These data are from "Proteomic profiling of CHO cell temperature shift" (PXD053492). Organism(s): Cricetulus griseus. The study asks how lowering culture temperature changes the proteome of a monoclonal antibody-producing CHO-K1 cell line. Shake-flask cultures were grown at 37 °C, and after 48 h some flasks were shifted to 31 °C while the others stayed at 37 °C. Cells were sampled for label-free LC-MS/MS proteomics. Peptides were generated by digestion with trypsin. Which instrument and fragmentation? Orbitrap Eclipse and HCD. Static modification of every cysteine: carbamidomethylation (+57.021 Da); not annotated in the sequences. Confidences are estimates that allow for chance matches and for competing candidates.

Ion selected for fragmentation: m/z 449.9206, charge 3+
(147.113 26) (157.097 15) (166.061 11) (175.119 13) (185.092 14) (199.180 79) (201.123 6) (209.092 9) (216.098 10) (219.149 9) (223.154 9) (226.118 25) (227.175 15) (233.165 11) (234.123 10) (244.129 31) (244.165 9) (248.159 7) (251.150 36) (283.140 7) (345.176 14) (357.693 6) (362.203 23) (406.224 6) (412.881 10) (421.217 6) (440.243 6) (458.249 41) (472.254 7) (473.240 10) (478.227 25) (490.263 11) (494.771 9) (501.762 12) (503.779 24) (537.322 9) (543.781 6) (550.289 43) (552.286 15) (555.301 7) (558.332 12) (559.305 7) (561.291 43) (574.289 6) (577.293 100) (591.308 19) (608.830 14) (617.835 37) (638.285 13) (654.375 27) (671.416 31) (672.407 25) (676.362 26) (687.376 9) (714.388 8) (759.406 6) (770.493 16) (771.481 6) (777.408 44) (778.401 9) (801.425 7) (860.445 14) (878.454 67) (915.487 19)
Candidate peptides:
- LLDKTTVSQNTK: 99%
Elemental formula: C57H102N16O21
Calculated monoisotopic mass: 1346.7405 Da
Matched intensity: 55%
Protein match: NADH-cytochrome b5 reductase (LOC100752211, G3H3L4)
Residues: 51-62
Species: Cricetulus griseus
Order not shown by the fragments: none
Labelled peaks: y1 147.113; a2 199.180; TV internal 201.123; SQ internal 216.098; b2 227.175; DK internal 244.129; y2 248.159; y3-NH3 345.176; y3 362.203; y4-H2O 472.254; y4-NH3 473.240; y4 490.263; y9-H2O 2+ 494.771; y9 2+ 503.779; y10-H2O 2+ 552.286; y10 2+ 561.291; y5 577.293; y11-H2O 2+ 608.830; y11 2+ 617.835; b6-H2O 654.375; y6 676.362; y7 777.408; y8-H2O 860.445; y8 878.454